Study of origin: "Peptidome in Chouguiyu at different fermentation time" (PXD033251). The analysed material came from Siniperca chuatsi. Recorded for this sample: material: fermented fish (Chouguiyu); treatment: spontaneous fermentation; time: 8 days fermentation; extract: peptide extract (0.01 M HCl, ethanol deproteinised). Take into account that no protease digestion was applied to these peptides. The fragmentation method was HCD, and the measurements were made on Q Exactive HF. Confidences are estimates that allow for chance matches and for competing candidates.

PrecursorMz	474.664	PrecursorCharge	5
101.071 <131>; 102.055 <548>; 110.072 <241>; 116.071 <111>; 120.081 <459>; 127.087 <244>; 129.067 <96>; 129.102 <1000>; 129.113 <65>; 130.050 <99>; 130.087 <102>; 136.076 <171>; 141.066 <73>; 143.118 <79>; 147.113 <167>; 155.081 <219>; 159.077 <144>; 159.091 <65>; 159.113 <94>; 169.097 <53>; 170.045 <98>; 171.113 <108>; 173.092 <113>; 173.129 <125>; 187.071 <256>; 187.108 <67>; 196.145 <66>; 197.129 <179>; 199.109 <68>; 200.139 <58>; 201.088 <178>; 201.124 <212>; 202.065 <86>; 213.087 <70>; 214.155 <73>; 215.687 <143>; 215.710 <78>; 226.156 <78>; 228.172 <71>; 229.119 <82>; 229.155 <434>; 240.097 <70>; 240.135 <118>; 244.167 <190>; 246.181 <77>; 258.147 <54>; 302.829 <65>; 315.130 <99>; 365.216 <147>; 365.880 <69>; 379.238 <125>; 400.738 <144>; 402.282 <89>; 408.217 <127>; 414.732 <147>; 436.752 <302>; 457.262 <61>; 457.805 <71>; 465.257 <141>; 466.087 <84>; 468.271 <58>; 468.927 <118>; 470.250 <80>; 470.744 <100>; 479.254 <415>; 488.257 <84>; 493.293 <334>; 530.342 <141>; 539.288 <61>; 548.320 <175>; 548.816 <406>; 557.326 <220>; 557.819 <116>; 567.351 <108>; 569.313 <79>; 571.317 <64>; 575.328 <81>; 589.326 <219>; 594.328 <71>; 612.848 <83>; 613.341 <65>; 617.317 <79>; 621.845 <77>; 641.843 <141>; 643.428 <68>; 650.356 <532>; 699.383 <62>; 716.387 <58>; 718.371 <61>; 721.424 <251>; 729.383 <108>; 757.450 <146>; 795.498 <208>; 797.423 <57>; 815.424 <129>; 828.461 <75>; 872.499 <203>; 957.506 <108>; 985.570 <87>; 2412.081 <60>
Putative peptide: KKQADSVAELGEQIDNLQRVK - 0.99
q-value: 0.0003 | Residues the ladder does not order: Q3-D5, S6-A8
Labelled peaks: b2++ (129.102), imm(E) (102.055), y11++ (650.356), y2-NH3+ (229.155), b9++ (479.254), y9-NH3++ (548.816), y8++ (493.293), y7++ (436.752), y9++ (557.326), y7+ (872.499), y9-H2O++ (548.320), y1+ (147.113), b8++ (414.732), y11-NH3++ (641.843), y4+ (530.342), imm(Q) (101.071), y6++ (379.238), SVA-H2O internal (240.135), b9+ (957.506), y1-NH3+ (130.087), b9-NH3++ (470.744), QAD internal (315.130), y3+ (402.282), y8+ (985.570), b9-H2O++ (470.250), y10++ (621.845), y2+ (246.181), b8+ (828.461), y2-H2O+ (228.172), y5+ (643.428), imm(R) (129.113), b5+ (571.317), SVA internal (258.147)